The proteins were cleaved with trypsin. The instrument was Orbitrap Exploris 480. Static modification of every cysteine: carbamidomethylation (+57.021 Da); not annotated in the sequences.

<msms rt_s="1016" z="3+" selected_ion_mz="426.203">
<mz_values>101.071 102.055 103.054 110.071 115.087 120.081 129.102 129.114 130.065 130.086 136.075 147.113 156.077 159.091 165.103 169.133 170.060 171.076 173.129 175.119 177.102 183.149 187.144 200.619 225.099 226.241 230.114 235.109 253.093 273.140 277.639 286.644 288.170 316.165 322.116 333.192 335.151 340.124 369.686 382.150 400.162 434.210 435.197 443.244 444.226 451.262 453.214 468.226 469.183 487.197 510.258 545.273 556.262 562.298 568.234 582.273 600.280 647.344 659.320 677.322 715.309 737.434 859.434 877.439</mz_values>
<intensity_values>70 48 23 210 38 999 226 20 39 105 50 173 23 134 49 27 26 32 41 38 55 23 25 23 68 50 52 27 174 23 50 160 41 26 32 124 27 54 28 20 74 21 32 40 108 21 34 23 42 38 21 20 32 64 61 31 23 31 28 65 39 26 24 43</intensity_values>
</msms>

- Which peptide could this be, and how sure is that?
  FDHSLDTQWK
How sure: firm
Could also be: none

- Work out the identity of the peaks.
  147.113 → y1
333.192 → y2
562.298 → y4
677.322 → y5
877.439 → y7
400.162 → b3
487.197 → b4
600.280 → b5
715.309 → b6
129.102 → y1-H2O
130.086 → y1-NH3
316.165 → y2-NH3
444.226 → y3-NH3
545.273 → y4-NH3
273.140 → y4-NH3(2+)
659.320 → y5-H2O
859.434 → y7-H2O
556.262 → y9-H2O(2+)
382.150 → b3-H2O
469.183 → b4-H2O
582.273 → b5-H2O
235.109 → a2
225.099 → HS internal
230.114 → TQ internal
253.093 → DH internal
322.116 → DHS-H2O internal
340.124 → DHS internal
101.071 → immonium Q
110.071 → immonium H
120.081 → immonium F
159.091 → immonium W